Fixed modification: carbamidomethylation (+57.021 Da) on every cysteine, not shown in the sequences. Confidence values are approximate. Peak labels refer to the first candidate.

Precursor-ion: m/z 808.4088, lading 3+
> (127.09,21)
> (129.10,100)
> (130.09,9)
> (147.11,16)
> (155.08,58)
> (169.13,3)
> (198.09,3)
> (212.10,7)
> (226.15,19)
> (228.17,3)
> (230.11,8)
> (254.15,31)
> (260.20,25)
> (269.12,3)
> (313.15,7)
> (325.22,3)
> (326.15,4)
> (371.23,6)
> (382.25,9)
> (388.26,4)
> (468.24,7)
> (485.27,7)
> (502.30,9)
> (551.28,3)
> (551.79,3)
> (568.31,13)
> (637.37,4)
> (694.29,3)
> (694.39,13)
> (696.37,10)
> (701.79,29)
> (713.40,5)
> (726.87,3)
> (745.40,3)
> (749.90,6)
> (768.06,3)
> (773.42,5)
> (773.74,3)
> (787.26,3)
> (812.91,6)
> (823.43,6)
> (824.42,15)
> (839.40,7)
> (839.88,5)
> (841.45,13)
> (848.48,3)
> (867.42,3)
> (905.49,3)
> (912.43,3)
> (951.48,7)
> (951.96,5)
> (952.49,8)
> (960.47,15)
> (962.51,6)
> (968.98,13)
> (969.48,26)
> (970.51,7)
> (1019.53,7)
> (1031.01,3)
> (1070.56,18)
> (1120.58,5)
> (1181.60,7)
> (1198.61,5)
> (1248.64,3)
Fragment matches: nothing assigned
Peptide candidates: no peptide assigned
Precursor neutral mass: 2422.205 Da

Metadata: The sample comes from Homo sapiens. Affinity pull-down of Flag-tagged CaMKK2 from 293T cells under cystine starvation to identify CaMKK2-binding proteins. Flag-CaMKK2 immunoprecipitate is compared with an empty vector Flag control. Sample details: strain: HEK293T; material: cells; genotype: overexpression of Flag-CaMKK2; treatment: pull-down with bait Flag-CaMKK2; extract: anti-Flag immunoprecipitate. Protease: trypsin. The instrument in this experiment was Q Exactive; ions were fragmented by HCD.